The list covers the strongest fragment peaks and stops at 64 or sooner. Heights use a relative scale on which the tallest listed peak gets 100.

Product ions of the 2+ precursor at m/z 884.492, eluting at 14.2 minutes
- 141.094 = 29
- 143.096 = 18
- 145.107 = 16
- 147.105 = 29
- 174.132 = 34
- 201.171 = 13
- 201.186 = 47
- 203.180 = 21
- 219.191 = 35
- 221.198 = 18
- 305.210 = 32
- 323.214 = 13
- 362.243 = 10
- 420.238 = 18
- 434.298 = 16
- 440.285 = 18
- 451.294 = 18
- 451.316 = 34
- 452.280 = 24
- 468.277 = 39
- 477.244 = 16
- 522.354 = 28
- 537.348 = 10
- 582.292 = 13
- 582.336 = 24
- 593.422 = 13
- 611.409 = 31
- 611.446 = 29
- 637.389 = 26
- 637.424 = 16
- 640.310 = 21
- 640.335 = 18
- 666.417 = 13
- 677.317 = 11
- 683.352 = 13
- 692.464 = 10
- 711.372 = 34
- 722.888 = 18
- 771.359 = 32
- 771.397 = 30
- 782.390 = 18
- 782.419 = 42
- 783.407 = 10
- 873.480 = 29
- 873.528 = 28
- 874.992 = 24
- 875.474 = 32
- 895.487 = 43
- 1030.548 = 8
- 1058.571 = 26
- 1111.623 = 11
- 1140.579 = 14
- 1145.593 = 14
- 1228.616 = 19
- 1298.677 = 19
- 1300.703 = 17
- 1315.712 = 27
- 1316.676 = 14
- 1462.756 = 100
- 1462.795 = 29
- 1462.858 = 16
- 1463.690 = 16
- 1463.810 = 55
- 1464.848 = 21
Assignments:
m/z 451.32: y1 +K(+304.21)
m/z 522.35: y2 +A
m/z 1300.70: y9
m/z 468.28: b1 +(+304.21)-Y
m/z 711.37: b3 +NE
m/z 782.39: b4 +A
m/z 895.49: b5 +I
m/z 1145.59: b7 +YS
m/z 434.30: y1-NH3
m/z 1228.62: b8-H2O
m/z 440.29: a1
m/z 875.47: parent-H2O(2+)
m/z 305.21: cleaved tag
Leading candidate: (+304.21)-YNEAIYSTAK(+304.21) (0.99)
Mods: an iTRAQ 8-plex tag on the N-terminus and an iTRAQ 8-plex tag on K10; Molecular formula: C66[13C]14H126N18[15N]2O24; Share of listed intensity explained: 23%; Bonds covered: 7 of 9; Residues whose order the peaks leave open: N2-E3, Y6-S7

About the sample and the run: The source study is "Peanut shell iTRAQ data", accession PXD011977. Sample species: Arachis hypogaea. Recorded for this sample: run type: fraction series; material: shell; extract: high-pH reversed-phase peptide fraction; itraq channels: mixed treatment conditions. Proteins were subjected to digestion with trypsin. What were the spectra measured on? TripleTOF 5600.